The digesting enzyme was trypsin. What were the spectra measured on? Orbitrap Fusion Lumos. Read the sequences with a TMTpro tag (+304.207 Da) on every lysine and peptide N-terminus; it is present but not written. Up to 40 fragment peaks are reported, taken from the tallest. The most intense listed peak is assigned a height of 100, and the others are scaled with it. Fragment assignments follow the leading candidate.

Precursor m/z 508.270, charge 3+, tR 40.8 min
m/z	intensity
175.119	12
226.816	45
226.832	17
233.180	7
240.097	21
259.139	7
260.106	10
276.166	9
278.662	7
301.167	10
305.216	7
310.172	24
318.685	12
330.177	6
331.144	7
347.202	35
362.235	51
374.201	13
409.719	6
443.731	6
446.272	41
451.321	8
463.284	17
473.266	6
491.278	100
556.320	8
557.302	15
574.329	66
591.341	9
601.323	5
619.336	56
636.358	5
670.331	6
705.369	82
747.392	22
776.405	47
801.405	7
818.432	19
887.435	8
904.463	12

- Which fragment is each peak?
  * 175.119 = y1
* 276.166 = y2
* 347.202 = y3
* 446.272 = y4
* 574.329 = y5
* 705.369 = y6
* 776.405 = y7
* 904.463 = y8
* 362.235 = b1
* 491.278 = b2
* 619.336 = b3
* 747.392 = b4
* 818.432 = b5
* 259.139 = y2-NH3
* 330.177 = y3-NH3
* 556.320 = y5-H2O
* 557.302 = y5-NH3
* 278.662 = y5-H2O++
* 887.435 = y8-NH3
* 443.731 = y8-H2O++
* 473.266 = b2-H2O
* 601.323 = b3-H2O
* 801.405 = b5-NH3
* 463.284 = a2
* 591.341 = a3
* 260.106 = int MQ
* 331.144 = int QAM
* 305.216 = intact tag

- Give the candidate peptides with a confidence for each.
  GEQQAMQVATR 99%